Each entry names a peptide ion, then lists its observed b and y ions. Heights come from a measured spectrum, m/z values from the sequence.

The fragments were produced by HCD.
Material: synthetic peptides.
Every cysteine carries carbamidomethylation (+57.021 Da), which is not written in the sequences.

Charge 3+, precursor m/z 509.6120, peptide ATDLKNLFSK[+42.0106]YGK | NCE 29
MZ=147.113|INT=11 (y1+)
MZ=173.092|INT=25 (b2+)
MZ=204.134|INT=12 (y2+)
MZ=288.119|INT=6 (b3+)
MZ=312.671|INT=5 (y5++)
MZ=367.198|INT=29 (y3+)
MZ=378.716|INT=1 (b7++)
MZ=386.205|INT=6 (y6++)
MZ=401.203|INT=4 (b4+)
MZ=529.298|INT=3 (b5+)
MZ=537.303|INT=17 (y4+)
MZ=563.816|INT=29 (y9++)
MZ=620.358|INT=31 (y10++)
MZ=624.335|INT=100 (y5+)
MZ=643.341|INT=17 (b6+)
MZ=677.872|INT=76 (y11++)
MZ=728.396|INT=34 (y12++)
MZ=756.425|INT=31 (b7+)
MZ=771.404|INT=36 (y6+)
MZ=884.488|INT=11 (y7+)
MZ=903.493|INT=3 (b8+)
MZ=998.531|INT=26 (y8+)
MZ=1126.625|INT=3 (y9+)

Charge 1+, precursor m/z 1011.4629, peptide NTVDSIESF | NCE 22
MZ=166.086|INT=3 (y1+)
MZ=216.098|INT=10 (b2+)
MZ=253.118|INT=4 (y2+)
MZ=315.166|INT=15 (b3+)
MZ=382.161|INT=11 (y3+)
MZ=430.193|INT=37 (b4+)
MZ=495.245|INT=10 (y4+)
MZ=517.225|INT=48 (b5+)
MZ=582.277|INT=13 (y5+)
MZ=630.309|INT=67 (b6+)
MZ=697.304|INT=28 (y6+)
MZ=759.352|INT=100 (b7+)
MZ=796.372|INT=18 (y7+)
MZ=846.384|INT=58 (b8+)

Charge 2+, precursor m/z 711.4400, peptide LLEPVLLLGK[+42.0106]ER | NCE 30
MZ=175.119|INT=7 (y1+)
MZ=227.175|INT=73 (b2+)
MZ=304.162|INT=5 (y2+)
MZ=356.218|INT=16 (b3+)
MZ=474.267|INT=6 (y3+)
MZ=531.289|INT=57 (y4+)
MZ=533.835|INT=34 (y9++)
MZ=552.339|INT=7 (b5+)
MZ=644.373|INT=55 (y5+)
MZ=665.423|INT=8 (b6+)
MZ=757.457|INT=44 (y6+)
MZ=778.507|INT=2 (b7+)
MZ=870.541|INT=42 (y7+)
MZ=969.609|INT=10 (y8+)
MZ=1066.662|INT=100 (y9+)
MZ=1195.704|INT=22 (y10+)

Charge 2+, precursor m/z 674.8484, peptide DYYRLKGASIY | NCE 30
MZ=182.081|INT=45 (y1+)
MZ=279.098|INT=39 (b2+)
MZ=295.165|INT=46 (y2+)
MZ=382.197|INT=9 (y3+)
MZ=442.161|INT=6 (b3+)
MZ=448.735|INT=9 (b7++)
MZ=484.253|INT=35 (b8++)
MZ=510.256|INT=11 (y5+)
MZ=527.769|INT=45 (b9++)
MZ=535.803|INT=13 (y9++)
MZ=584.311|INT=87 (b10++)
MZ=598.262|INT=48 (b4+)
MZ=617.335|INT=67 (y10++)
MZ=638.351|INT=15 (y6+)
MZ=711.346|INT=38 (b5+)
MZ=839.441|INT=100 (b6+)
MZ=896.462|INT=21 (b7+)
MZ=907.536|INT=11 (y8+)
MZ=967.500|INT=69 (b8+)
MZ=1054.532|INT=46 (b9+)
MZ=1070.599|INT=14 (y9+)
MZ=1167.616|INT=16 (b10+)

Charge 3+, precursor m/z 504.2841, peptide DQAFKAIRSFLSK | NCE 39
MZ=147.113|INT=55 (y1+)
MZ=234.145|INT=59 (y2+)
MZ=244.093|INT=100 (b2+)
MZ=315.130|INT=29 (b3+)
MZ=347.229|INT=8 (y3+)
MZ=369.219|INT=1 (y6++)
MZ=425.761|INT=6 (y7++)
MZ=461.279|INT=31 (y8++)
MZ=465.761|INT=2 (b8++)
MZ=494.297|INT=3 (y4+)
MZ=509.277|INT=3 (b9++)
MZ=525.327|INT=37 (y9++)
MZ=581.329|INT=6 (y5+)
MZ=582.812|INT=4 (b10++)
MZ=598.861|INT=34 (y10++)
MZ=634.380|INT=43 (y11++)
MZ=639.354|INT=5 (b11++)
MZ=682.870|INT=2 (b12++)
MZ=737.430|INT=7 (y6+)
MZ=850.515|INT=16 (y7+)
MZ=921.552|INT=46 (y8+)
MZ=1049.647|INT=12 (y9+)
MZ=1164.616|INT=1 (b10+)

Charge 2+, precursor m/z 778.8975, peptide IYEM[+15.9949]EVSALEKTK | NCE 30
MZ=147.113|INT=15 (y1+)
MZ=248.160|INT=31 (y2+)
MZ=277.155|INT=77 (b2+)
MZ=376.255|INT=33 (y3+)
MZ=406.197|INT=27 (b3+)
MZ=505.298|INT=27 (y4+)
MZ=553.233|INT=12 (b4+)
MZ=576.302|INT=12 (y10++)
MZ=618.382|INT=16 (y5+)
MZ=640.824|INT=40 (y11++)
MZ=682.275|INT=13 (b5+)
MZ=689.419|INT=23 (y6+)
MZ=722.355|INT=66 (y12++)
MZ=776.451|INT=100 (y7+)
MZ=781.344|INT=8 (b6+)
MZ=875.520|INT=46 (y8+)
MZ=1004.562|INT=48 (y9+)
MZ=1052.497|INT=5 (b9+)
MZ=1151.598|INT=37 (y10+)
MZ=1280.640|INT=43 (y11+)

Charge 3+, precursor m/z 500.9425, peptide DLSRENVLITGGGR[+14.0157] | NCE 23
MZ=229.118|INT=3 (b2+)
MZ=231.127|INT=13 (y5++)
MZ=287.669|INT=8 (y6++)
MZ=303.178|INT=8 (y3+)
MZ=344.211|INT=2 (y7++)
MZ=358.172|INT=4 (b6++)
MZ=360.199|INT=50 (y4+)
MZ=407.706|INT=26 (b7++)
MZ=461.247|INT=100 (y5+)
MZ=464.248|INT=25 (b8++)
MZ=520.790|INT=6 (b9++)
MZ=571.314|INT=14 (b10++)
MZ=574.331|INT=68 (y6+)
MZ=636.855|INT=12 (y12++)
MZ=687.415|INT=11 (y7+)
MZ=715.337|INT=14 (b6+)
MZ=814.405|INT=73 (b7+)
MZ=927.489|INT=58 (b8+)
MZ=1040.573|INT=11 (b9+)

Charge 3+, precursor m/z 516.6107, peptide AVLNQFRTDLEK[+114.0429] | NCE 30
MZ=171.113|INT=88 (b2+)
MZ=261.156|INT=100 (y1+)
MZ=284.197|INT=8 (b3+)
MZ=390.198|INT=17 (y2+)
MZ=438.233|INT=7 (y6++)
MZ=503.282|INT=11 (y3+)
MZ=511.767|INT=6 (y7++)
MZ=523.275|INT=6 (b9++)
MZ=575.796|INT=42 (y8++)
MZ=632.818|INT=69 (y9++)
MZ=644.338|INT=4 (b11++)
MZ=689.360|INT=67 (y10++)
MZ=738.894|INT=5 (y11++)
MZ=1022.527|INT=23 (y7+)
MZ=1150.585|INT=14 (y8+)

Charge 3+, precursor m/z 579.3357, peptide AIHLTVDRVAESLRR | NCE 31
MZ=175.119|INT=67 (y1+)
MZ=266.172|INT=11 (y4++)
MZ=322.187|INT=67 (b3+)
MZ=435.271|INT=11 (b4+)
MZ=493.796|INT=33 (y8++)
MZ=600.844|INT=11 (y10++)
MZ=651.368|INT=89 (y11++)
MZ=707.910|INT=100 (y12++)
MZ=776.439|INT=56 (y13++)
MZ=781.444|INT=22 (b14++)

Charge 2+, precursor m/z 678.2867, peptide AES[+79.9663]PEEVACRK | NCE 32
MZ=147.113|INT=3 (y1+)
MZ=201.087|INT=11 (b2+)
MZ=303.214|INT=4 (y2+)
MZ=368.085|INT=16 (b3+)
MZ=381.700|INT=4 (y6++)
MZ=446.221|INT=3 (y7++)
MZ=463.245|INT=11 (y3+)
MZ=494.748|INT=100 (y8++)
MZ=534.282|INT=40 (y4+)
MZ=578.247|INT=10 (y9++)
MZ=594.181|INT=2 (b5+)
MZ=633.350|INT=35 (y5+)
MZ=723.223|INT=2 (b6+)
MZ=762.393|INT=62 (y6+)
MZ=891.435|INT=20 (y7+)
MZ=988.488|INT=62 (y8+)
MZ=1155.486|INT=2 (y9+)

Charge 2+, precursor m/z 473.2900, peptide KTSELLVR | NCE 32
MZ=175.119|INT=13 (y1+)
MZ=230.150|INT=4 (b2+)
MZ=274.187|INT=3 (y2+)
MZ=387.271|INT=6 (y3+)
MZ=500.355|INT=16 (y4+)
MZ=559.309|INT=2 (b5+)
MZ=629.398|INT=10 (y5+)
MZ=672.393|INT=1 (b6+)
MZ=716.430|INT=77 (y6+)
MZ=817.478|INT=100 (y7+)

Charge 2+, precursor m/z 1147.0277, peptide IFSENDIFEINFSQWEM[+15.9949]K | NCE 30
MZ=147.113|INT=12 (y1+)
MZ=261.160|INT=68 (b2+)
MZ=294.148|INT=53 (y2+)
MZ=348.192|INT=25 (b3+)
MZ=423.191|INT=29 (y3+)
MZ=477.234|INT=13 (b4+)
MZ=591.277|INT=17 (b5+)
MZ=609.270|INT=83 (y4+)
MZ=706.304|INT=68 (b6+)
MZ=737.329|INT=26 (y5+)
MZ=819.388|INT=24 (b7+)
MZ=824.361|INT=67 (y6+)
MZ=966.457|INT=4 (b8+)
MZ=971.429|INT=37 (y7+)
MZ=1085.472|INT=100 (y8+)
MZ=1095.499|INT=11 (b9+)
MZ=1198.556|INT=49 (y9+)
MZ=1327.599|INT=44 (y10+)
MZ=1474.667|INT=61 (y11+)
MZ=1587.751|INT=9 (y12+)

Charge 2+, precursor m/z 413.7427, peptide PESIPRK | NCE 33
MZ=147.113|INT=16 (y1+)
MZ=227.103|INT=23 (b2+)
MZ=303.214|INT=1 (y2+)
MZ=314.135|INT=13 (b3+)
MZ=340.690|INT=3 (b6++)
MZ=365.216|INT=2 (y6++)
MZ=400.267|INT=30 (y3+)
MZ=513.351|INT=8 (y4+)
MZ=600.383|INT=100 (y5+)
MZ=729.425|INT=83 (y6+)